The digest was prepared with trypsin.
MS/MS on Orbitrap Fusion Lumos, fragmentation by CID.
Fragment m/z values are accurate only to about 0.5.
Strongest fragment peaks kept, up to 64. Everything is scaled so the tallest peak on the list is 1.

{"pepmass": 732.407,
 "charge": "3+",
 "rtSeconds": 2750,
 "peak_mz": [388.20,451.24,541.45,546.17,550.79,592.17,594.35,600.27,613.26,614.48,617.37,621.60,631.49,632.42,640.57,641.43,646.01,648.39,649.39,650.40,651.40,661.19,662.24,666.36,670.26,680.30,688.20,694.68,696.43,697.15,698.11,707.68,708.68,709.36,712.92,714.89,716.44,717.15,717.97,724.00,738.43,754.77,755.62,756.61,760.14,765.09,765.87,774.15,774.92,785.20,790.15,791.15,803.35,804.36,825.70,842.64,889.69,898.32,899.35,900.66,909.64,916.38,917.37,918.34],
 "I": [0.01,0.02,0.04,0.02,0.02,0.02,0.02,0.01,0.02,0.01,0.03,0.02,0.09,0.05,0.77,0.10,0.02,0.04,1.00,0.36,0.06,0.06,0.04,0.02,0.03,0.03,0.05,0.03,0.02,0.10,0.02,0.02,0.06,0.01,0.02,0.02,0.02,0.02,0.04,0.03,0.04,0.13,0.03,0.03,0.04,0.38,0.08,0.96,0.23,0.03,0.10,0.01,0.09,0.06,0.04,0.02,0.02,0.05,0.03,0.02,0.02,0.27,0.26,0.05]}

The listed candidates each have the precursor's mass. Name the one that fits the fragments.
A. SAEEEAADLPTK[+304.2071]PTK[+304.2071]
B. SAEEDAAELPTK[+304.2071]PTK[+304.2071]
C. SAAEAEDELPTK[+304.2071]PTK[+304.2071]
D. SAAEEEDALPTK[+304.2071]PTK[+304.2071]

A.

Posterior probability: 99%
Interpreted peaks: 617.37 b6, 640.57 y6²⁺, 649.39 y3, 650.40 y3+i, 697.15 y7²⁺, 754.77 y8²⁺, 765.09 b12-H2O²⁺, 774.15 b12²⁺, 790.15 y9²⁺, 803.35 b8, 804.36 b8+i, 825.70 y10²⁺, 916.38 b9